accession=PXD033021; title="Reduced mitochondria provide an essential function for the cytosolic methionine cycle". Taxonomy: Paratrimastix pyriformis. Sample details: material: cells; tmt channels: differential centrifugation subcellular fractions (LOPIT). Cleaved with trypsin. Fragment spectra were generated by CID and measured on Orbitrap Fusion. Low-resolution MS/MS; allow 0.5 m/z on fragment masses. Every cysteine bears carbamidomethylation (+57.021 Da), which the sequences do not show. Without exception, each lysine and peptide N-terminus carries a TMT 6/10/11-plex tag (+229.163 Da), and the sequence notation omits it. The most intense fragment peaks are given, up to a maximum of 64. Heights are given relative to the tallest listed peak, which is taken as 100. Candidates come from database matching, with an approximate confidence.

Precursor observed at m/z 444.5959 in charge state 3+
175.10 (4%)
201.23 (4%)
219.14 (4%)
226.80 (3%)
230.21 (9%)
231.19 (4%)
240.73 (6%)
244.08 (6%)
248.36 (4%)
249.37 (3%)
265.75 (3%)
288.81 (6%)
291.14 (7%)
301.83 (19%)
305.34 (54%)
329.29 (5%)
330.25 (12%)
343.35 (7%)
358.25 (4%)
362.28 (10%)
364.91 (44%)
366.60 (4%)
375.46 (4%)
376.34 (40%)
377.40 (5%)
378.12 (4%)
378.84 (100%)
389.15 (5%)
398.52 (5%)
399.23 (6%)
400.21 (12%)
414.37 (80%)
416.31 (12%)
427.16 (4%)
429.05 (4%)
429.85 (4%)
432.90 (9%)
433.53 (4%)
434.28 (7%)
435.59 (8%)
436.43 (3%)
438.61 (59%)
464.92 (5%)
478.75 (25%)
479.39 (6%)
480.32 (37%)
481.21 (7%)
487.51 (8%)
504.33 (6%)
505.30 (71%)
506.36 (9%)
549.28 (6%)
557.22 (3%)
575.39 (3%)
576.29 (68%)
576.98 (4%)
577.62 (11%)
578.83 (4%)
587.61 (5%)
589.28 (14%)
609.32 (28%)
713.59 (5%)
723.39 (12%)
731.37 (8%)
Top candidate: LHEFAEK
Probability correct: 99%
Formula: C56[13C]8H100N12[15N]2O16
Calculated mass: 1330.7651 Da
Precursor mass error: +0.6 ppm
Backbone bonds with an ion: 5 of 6
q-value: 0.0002
Species: Paratrimastix pyriformis
Neutral mass: 1330.766 Da
What each peak is:
376.34: y1
505.30: y2
576.29: y3
723.39: y4
362.28: y4++
480.32: b2
609.32: b3
305.34: b3++
378.84: b4++
414.37: b5++
478.75: b6++
358.25: y1-H2O
438.61: precursor-H2O+++
377.40: y1 iso1
481.21: b2 iso1
506.36: y2 iso1